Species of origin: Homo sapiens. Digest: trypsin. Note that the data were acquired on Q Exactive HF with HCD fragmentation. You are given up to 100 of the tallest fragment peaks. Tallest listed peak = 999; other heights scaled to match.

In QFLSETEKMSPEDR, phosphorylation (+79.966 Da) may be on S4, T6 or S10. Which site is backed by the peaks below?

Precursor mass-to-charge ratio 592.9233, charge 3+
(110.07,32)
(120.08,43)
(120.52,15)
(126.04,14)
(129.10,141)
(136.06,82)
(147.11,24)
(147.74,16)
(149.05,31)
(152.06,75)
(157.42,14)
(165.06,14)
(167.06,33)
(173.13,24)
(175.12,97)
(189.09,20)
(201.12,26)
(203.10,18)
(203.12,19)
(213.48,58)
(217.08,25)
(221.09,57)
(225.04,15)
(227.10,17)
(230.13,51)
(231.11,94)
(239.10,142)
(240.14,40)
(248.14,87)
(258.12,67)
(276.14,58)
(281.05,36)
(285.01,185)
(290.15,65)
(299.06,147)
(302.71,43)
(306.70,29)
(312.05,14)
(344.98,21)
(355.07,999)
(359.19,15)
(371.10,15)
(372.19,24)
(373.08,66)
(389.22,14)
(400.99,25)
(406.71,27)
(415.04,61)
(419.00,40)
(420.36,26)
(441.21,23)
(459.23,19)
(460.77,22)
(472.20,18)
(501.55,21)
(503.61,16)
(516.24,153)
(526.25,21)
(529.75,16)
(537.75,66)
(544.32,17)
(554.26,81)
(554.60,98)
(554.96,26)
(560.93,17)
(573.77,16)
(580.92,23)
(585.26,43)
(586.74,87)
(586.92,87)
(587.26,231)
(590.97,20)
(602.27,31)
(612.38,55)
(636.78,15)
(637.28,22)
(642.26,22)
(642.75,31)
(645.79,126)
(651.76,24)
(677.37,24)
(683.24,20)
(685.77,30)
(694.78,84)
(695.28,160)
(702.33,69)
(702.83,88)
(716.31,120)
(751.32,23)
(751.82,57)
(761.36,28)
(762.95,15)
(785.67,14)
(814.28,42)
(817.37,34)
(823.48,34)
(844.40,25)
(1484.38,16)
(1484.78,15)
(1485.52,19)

The site is S10, that is, QFLSETEKMS[Phospho]PEDR. Looking at y5 at 683.24 and y6 at 814.28, the match is with S10, not with T6. For y9++ at 586.74, y5 at 683.24 and y6 at 814.28, S10 gives a match and placement on S4 gives none.

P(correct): 0.99
Fragment ions: F immonium (120.08); y1 (175.12); a2 (248.14); b2-H2O (258.12); b2 (276.14); y2 (290.15); internal TEK (359.19); b3-NH3 (372.19); b3 (389.22); b4-NH3 (459.23); y4 (516.24); y9-H3PO4++ (537.75); y5-H3PO4 (585.26); y9++ (586.74); precursor-H2O+++ (586.92); y10-H3PO4++ (602.27); y10-H2O++ (642.26); y10-H2O++ 13C (642.75); y11-H3PO4++ (645.79); y5 (683.24); y11-H2O++ (685.77); y11++ (694.78); y12-H3PO4++ (702.33); y12-H3PO4++ 13C (702.83); y6-H3PO4 (716.31); y12++ (751.32); y6 (814.28); b7-H2O (817.37); y7-H3PO4 (844.40)